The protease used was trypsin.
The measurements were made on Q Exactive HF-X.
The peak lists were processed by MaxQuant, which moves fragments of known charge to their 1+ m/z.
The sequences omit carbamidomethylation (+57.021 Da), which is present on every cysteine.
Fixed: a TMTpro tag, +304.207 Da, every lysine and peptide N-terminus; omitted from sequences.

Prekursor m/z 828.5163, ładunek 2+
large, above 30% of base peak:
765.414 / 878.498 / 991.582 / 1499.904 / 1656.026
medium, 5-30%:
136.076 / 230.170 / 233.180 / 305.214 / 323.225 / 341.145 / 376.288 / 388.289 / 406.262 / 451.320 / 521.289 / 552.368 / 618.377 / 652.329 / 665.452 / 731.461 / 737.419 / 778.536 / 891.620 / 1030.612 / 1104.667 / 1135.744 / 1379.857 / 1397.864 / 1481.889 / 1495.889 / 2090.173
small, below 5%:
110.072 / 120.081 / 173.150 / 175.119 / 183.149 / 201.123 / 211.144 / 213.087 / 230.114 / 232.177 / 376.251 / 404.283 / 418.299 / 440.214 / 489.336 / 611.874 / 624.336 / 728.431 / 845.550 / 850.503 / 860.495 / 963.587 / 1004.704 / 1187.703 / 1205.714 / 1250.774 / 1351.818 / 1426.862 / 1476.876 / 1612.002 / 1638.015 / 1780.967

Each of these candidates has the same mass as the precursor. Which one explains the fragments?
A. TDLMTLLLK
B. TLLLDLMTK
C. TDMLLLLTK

TDMLLLLTK, candidate C. Series b and y, matched ions: 8 for A, 6 for B and 16 for C.

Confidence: very high, 99%
Matched peaks:
cleaved tag	305.21
b1	406.26
y1	451.32
b2	521.29
y2	552.37
a3	624.34
b3	652.33
y3	665.45
a4	737.42
b4	765.41
y4	778.54
a5	850.50
b5-H2O	860.50
b5	878.50
y5	891.62
a6	963.59
b6	991.58
y6	1004.70
b7	1104.67
y7	1135.74
b8-H2O	1187.70
b8	1205.71
y8	1250.77
precursor	1656.03